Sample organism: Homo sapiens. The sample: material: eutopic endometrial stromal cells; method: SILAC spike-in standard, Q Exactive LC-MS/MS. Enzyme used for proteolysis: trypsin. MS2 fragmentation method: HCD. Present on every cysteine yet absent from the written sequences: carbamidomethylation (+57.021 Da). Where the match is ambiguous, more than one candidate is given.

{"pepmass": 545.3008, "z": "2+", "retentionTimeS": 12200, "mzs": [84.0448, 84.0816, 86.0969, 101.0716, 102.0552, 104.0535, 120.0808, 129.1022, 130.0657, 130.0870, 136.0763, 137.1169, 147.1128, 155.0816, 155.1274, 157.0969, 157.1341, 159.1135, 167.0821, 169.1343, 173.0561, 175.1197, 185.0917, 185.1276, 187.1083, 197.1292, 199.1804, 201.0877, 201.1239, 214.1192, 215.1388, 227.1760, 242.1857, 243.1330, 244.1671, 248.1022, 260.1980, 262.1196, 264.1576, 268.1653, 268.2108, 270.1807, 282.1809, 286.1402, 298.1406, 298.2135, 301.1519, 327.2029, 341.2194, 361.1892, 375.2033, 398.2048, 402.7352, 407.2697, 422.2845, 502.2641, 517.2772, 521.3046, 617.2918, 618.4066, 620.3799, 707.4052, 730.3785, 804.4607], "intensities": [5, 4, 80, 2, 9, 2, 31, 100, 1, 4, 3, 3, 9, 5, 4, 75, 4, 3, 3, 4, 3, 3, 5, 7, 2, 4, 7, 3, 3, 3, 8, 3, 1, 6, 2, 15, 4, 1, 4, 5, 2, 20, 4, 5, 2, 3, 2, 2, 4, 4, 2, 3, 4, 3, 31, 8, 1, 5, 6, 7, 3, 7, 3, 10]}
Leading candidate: (+43.01)-IEPSVNFLK 99%
Chemical formula: C50H80N12O15
Calculated mass: 1088.5866 Da
Share of listed intensity explained: 67%
From protein: Vesicular integral-membrane protein VIP36 (LMAN2, Q12907)
Order not fixed by the main ion series: none
Peak annotations: {"y1": 147.1128, "y2": 260.1980, "y3": 407.2697, "y4": 521.3046, "y5": 620.3799, "y6": 707.4052, "y7": 804.4607, "y7++": 402.7352, "b1": 157.0969, "b2": 286.1402, "y1-NH3": 130.0870, "y2-H2O": 242.1857, "a1": 129.1022, "int. SV-CO": 159.1135, "int. PS-H2O": 167.0821, "int. PS": 185.0917, "int. SV": 187.1083, "int. VN": 214.1192, "int. NF": 262.1196, "int. SVN": 301.1519, "int. VNF": 361.1892, "int. NFL": 375.2033, "int. PSVN": 398.2048, "immonium E-H2O": 84.0448, "immonium K-NH3": 84.0816, "immonium L/I": 86.0969, "immonium E": 102.0552, "immonium F": 120.0808}